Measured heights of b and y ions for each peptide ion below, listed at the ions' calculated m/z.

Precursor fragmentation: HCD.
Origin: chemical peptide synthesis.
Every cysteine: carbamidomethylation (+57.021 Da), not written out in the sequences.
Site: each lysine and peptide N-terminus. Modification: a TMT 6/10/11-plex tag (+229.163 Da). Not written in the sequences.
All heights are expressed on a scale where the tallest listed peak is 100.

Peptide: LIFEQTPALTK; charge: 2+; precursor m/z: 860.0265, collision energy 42
343.254/100 (b1)
376.276/29 (y1)
456.338/44 (b2)
477.323/23 (y2)
590.407/10 (y3)
603.407/17 (b3)
661.445/4 (y4)
732.449/19 (b4)
758.497/28 (y5)
859.545/5 (y6)
860.508/15 (b5)
961.556/6 (b6)
987.604/1 (y7)
1116.646/1 (y8)
1129.646/2 (b8)
1263.715/1 (y9)

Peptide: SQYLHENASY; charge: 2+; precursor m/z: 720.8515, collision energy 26
182.081/2 (y1)
269.113/4 (y2)
317.202/2 (b1)
340.150/2 (y3)
429.737/25 (b5++)
445.261/6 (b2)
454.193/3 (y4)
494.258/41 (b6++)
551.280/95 (b7++)
583.236/3 (y5)
586.799/100 (b8++)
608.324/22 (b3)
630.315/53 (b9++)
720.295/17 (y6)
833.379/3 (y7)
858.467/34 (b5)
987.510/19 (b6)
996.442/2 (y8)
1101.553/2 (b7)

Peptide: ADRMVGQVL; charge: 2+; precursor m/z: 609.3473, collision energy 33
132.102/11 (y1)
231.170/24 (y2)
301.207/6 (b1)
352.192/5 (b4++)
401.734/12 (y7++)
416.234/29 (b2)
430.237/15 (b6++)
494.266/100 (b7++)
515.319/4 (y5)
543.800/95 (b8++)
572.335/4 (b3)
802.444/25 (b5)
859.466/6 (b6)
917.487/6 (y8)
987.524/18 (b7)
1086.593/3 (b8)

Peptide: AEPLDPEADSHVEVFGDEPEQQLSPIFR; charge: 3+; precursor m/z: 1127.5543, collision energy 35
175.119/5 (y1)
301.207/7 (b1)
322.187/2 (y2)
430.250/24 (b2)
527.303/2 (b3)
532.324/10 (y4)
619.356/7 (y5)
640.387/8 (b4)
696.336/21 (b11++)
732.440/5 (y6)
745.870/15 (b12++)
755.414/100 (b5)
810.391/30 (b13++)
859.925/8 (b14++)
933.460/2 (b15++)
981.509/8 (b7)
988.557/8 (y8)
1019.484/3 (b17++)
1052.546/4 (b8)
1084.005/3 (b18++)
1117.600/1 (y9)
1167.573/18 (b9)
1214.653/32 (y10)
1254.605/28 (b10)
1313.625/3 (y23++)
1343.695/23 (y11)
1391.664/2 (b11)
1458.722/6 (y12)
1515.744/21 (y13)
1662.812/22 (y14)
1761.881/10 (y15)
1890.923/12 (y16)
1989.992/3 (y17)